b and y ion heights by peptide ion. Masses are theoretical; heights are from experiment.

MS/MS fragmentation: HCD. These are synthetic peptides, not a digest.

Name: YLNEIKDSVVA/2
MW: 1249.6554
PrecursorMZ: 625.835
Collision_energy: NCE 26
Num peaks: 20
189.123 42 y2
277.155 23 b2
391.198 7 b3
482.243 7 b8^2+
487.761 1 y9^2+
520.240 15 b4
531.777 6 b9^2+
544.303 1 y10^2+
581.311 3 b10^2+
618.346 11 y6
633.324 16 b5
731.430 11 y7
761.419 2 b6
860.472 8 y8
876.446 4 b7
963.478 23 b8
974.515 40 y9
1062.547 100 b9
1087.599 3 y10
1161.615 4 b10

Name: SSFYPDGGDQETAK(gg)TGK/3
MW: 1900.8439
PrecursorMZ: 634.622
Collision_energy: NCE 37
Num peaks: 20
147.113 21 y1
175.071 30 b2
204.134 45 y2
305.182 100 y3
322.140 36 b3
485.203 4 b4
547.320 62 y4
603.291 3 y11^2+
618.357 55 y5
660.805 4 y12^2+
709.331 61 y13^2+
719.405 77 y6
790.863 8 y14^2+
848.447 39 y7
976.506 18 y8
1091.533 14 y9
1148.554 10 y10
1205.576 29 y11
1320.603 26 y12
1417.655 5 y13

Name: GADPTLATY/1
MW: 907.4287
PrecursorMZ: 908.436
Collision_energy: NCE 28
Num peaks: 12
182.081 1 y1
244.093 4 b3
283.129 8 y2
341.146 3 b4
354.166 1 y3
442.193 18 b5
467.250 4 y4
555.277 78 b6
626.314 100 b7
665.350 32 y6
727.362 40 b8
780.377 2 y7

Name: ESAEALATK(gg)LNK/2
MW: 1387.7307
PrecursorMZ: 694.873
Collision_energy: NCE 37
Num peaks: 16
147.113 12 y1
217.082 16 b2
261.156 33 y2
288.119 37 b3
374.240 38 y3
417.162 11 b4
488.199 9 b5
601.283 1 b6
616.378 37 y4
717.425 60 y5
788.462 100 y6
901.547 57 y7
972.584 46 y8
1101.626 12 y9
1172.663 5 y10
1259.695 1 y11

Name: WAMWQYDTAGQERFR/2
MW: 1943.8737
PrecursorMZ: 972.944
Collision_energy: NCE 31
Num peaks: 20
175.119 19 y1
258.124 43 b2
322.187 8 y2
389.164 31 b3
478.288 14 y3
482.752 46 y8^2+
575.244 11 b4
621.797 3 y10^2+
685.826 4 y11^2+
703.302 11 b5
778.866 22 y12^2+
792.411 3 y6
844.386 16 y13^2+
863.448 7 y7
879.904 8 y14^2+
964.496 100 y8
981.392 22 b7
1079.523 2 y9
1242.586 7 y10
1370.645 4 y11

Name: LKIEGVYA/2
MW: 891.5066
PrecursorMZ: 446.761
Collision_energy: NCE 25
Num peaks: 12
242.186 8 b2
253.118 77 y2
320.705 2 b6^2+
355.270 2 b3
402.237 2 b7^2+
409.208 2 y4
484.313 8 b4
541.334 3 b5
640.403 100 b6
651.335 2 y6
779.430 7 y7
803.466 31 b7

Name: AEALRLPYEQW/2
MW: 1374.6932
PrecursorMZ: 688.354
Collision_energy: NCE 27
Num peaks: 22
201.087 33 b2
205.097 48 y1
272.124 17 b3
333.156 25 y2
376.227 4 b7^2+
385.208 3 b4
457.758 4 b8^2+
462.198 5 y3
522.280 19 b9^2+
541.309 34 b5
586.309 20 b10^2+
625.262 2 y4
654.393 64 b6
722.314 30 y5
751.446 6 b7
835.398 14 y6
914.509 46 b8
991.500 14 y7
1043.552 100 b9
1104.584 9 y8
1171.611 82 b10
1175.621 21 y9

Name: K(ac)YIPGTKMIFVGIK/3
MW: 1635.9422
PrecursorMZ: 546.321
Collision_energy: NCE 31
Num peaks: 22
147.113 11 y1
260.197 1 y2
317.218 7 y3
334.176 29 b2
416.287 4 y4
447.260 16 b3
468.291 3 y8^2+
481.262 1 b8^2+
518.815 2 y9^2+
547.326 5 y10^2+
563.355 11 y5
595.852 100 y11^2+
652.394 30 y12^2+
676.439 14 y6
702.382 4 b6
733.926 9 y13^2+
807.480 20 y7
935.575 4 y8
961.518 1 b8
1036.622 3 y9
1093.644 4 y10
1190.697 8 y11

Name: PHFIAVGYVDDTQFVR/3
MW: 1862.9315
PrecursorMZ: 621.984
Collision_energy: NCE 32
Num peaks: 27
175.119 32 y1
235.119 27 b2
274.187 10 y2
325.685 2 y5^2+
361.703 5 b7^2+
382.187 12 b3
383.198 2 y6^2+
421.256 23 y3
443.235 2 b8^2+
490.246 2 y8^2+
495.271 12 b4
549.314 22 y4
566.309 31 b5
650.362 37 y5
658.320 2 b12^2+
665.377 18 b6
722.398 67 b7
765.389 34 y6
845.417 1 b15^2+
880.416 100 y7
883.947 24 y15^2+
885.462 40 b8
979.484 22 y8
984.530 3 b9
1099.557 2 b10
1142.548 1 y9
1199.569 5 y10

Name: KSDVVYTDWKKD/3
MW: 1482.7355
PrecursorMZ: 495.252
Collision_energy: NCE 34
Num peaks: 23
134.045 14 y1
216.134 7 b2
262.140 50 y2
288.661 33 y4^2+
331.161 24 b3
346.174 12 y5^2+
346.684 5 b6^2+
390.235 50 y3
396.698 24 y6^2+
397.208 10 b7^2+
430.230 76 b4
478.230 21 y7^2+
527.764 7 y8^2+
529.298 100 b5
576.314 52 y4
634.812 5 y10^2+
678.328 14 y11^2+
691.341 45 y5
692.361 40 b6
792.389 62 y6
908.436 7 b8
955.452 50 y7
1054.520 12 y8

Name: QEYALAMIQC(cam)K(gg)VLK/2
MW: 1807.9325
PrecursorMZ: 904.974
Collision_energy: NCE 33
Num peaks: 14
147.113 17 y1
258.108 53 b2
260.197 14 y2
421.172 42 b3
492.209 19 b4
601.403 19 y4
761.434 35 y5
889.492 61 y6
1002.576 62 y7
1133.617 71 y8
1204.654 100 y9
1317.738 60 y10
1388.775 30 y11
1551.839 28 y12

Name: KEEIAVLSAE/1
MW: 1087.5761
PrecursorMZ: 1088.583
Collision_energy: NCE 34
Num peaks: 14
148.060 3 y1
219.098 5 y2
258.145 25 b2
306.130 4 y3
387.187 28 b3
419.214 4 y4
500.271 39 b4
518.282 1 y5
571.309 62 b5
589.319 1 y6
670.377 100 b6
783.461 58 b7
870.493 20 b8
941.530 14 b9

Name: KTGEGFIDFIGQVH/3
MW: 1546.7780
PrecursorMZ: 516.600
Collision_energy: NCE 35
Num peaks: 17
156.077 65 y1
230.150 2 b2
255.145 32 y2
277.158 5 y5^2+
350.692 1 y6^2+
383.204 3 y3
416.214 5 b4
424.711 2 b8^2+
440.225 100 y4
473.235 9 b5
553.309 32 y5
620.304 51 b6
700.378 11 y6
733.388 11 b7
815.405 12 y7
848.415 42 b8
995.483 17 b9

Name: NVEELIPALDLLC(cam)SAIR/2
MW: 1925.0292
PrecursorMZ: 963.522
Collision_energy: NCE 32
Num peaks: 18
175.119 4 y1
214.119 10 b2
288.203 1 y2
343.161 7 b3
472.204 21 b4
585.288 14 b5
606.303 2 y5
614.840 3 y11^2+
698.372 2 b6
719.387 2 y6
832.471 9 y7
947.498 4 y8
1060.582 3 y9
1131.619 3 y10
1228.672 100 y11
1341.756 9 y12
1454.840 3 y13
1712.925 1 y15